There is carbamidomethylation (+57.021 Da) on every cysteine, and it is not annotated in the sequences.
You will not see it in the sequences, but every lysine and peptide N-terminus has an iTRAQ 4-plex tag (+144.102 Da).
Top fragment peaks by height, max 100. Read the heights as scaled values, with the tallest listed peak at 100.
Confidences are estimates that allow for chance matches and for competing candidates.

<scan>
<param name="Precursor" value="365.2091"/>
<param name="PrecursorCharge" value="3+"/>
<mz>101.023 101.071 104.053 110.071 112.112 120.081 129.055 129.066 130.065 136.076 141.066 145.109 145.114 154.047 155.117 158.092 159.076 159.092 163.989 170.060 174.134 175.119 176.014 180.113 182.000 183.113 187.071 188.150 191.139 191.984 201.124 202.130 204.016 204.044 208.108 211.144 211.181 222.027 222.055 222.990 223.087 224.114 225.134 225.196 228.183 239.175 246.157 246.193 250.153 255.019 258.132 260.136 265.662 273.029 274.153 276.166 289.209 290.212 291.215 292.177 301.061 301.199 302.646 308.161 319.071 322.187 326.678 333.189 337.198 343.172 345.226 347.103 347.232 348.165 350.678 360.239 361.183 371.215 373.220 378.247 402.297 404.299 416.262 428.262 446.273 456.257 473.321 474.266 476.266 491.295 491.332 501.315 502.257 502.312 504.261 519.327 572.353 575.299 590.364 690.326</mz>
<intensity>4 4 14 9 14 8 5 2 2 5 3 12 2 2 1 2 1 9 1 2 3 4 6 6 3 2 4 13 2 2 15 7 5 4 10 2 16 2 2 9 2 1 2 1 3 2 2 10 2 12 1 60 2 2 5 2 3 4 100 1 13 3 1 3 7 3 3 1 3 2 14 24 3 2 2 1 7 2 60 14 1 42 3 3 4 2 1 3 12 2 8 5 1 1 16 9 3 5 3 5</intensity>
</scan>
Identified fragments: 291.215 (y1+) | 404.299 (y2+) | 519.327 (y3+) | 590.364 (y4+) | 260.136 (b1+) | 373.220 (b2+) | 504.261 (b3+) | 575.299 (b4+) | 690.326 (b5+) | 501.315 (y3-H2O+) | 572.353 (y4-H2O+) | 345.226 (a2+) | 476.266 (a3+) | 159.076 (internal-AD-CO) | 187.071 (internal-AD) | 104.053 (imm(M)) | 145.109 (cleaved tag)
Suggested sequence: DLMADLK (confident, 99%)
Formula: C42[13C]6H84N10[15N]2O14S; Monoisotopic mass: 1092.6093 Da; Error: -3.5 ppm; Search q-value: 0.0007; Observed mass: 1092.605 Da

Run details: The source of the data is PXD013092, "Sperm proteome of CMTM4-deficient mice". The material is from Mus musculus. Recorded for this sample: material: sperm; itraq mix: Cmtm4 knockout and wild type. The proteins were cleaved with trypsin. The experiment used Q Exactive as its mass spectrometer.